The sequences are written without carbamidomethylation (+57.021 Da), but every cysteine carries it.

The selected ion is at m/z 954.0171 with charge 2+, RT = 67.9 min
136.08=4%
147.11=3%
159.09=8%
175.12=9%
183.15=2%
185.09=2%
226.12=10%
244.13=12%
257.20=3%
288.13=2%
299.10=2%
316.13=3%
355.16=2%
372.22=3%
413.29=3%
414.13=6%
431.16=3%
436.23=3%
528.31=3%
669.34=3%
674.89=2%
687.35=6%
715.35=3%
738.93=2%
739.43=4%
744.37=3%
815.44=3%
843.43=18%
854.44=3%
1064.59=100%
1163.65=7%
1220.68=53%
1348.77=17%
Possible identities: {"WEDKKGVPISAFIFGGR": "firm, 99%"}
Modified residues: none
Monoisotopic mass: 1906.0101 Da
Intensity explained: 88%
Protein match: phosphoenolpyruvate carboxykinase (GTP) (DPMN_174514, A0A9D4E6I1)
Residues: 441-457
Stretches of unproven order: W1-E2, P8-I9, S10-I13, F14-G16
Peak annotations:
175.12	y1 +R
436.23	y4 +FGG
854.44	y8
1064.59	y10 +PI
1163.65	y11 +V
1220.68	y12 +G
1348.77	y13 +K
674.89	y13(2+)
738.93	y14(2+) +K
316.13	b2 +WE
431.16	b3 +D
687.35	b5 +KK
744.37	b6 +G
843.43	b7 +V
669.34	b5-H2O
288.13	a2
815.44	a7
244.13	int. DK
257.20	int. KK
372.22	int. DKK
413.29	int. KKGV
159.09	imm W
739.43	y14(2+) iso1

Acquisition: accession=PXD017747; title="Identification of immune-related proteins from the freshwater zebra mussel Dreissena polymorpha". Sample: Dreissena polymorpha. Proteins were subjected to digestion with trypsin. Source instrument: Q Exactive HF.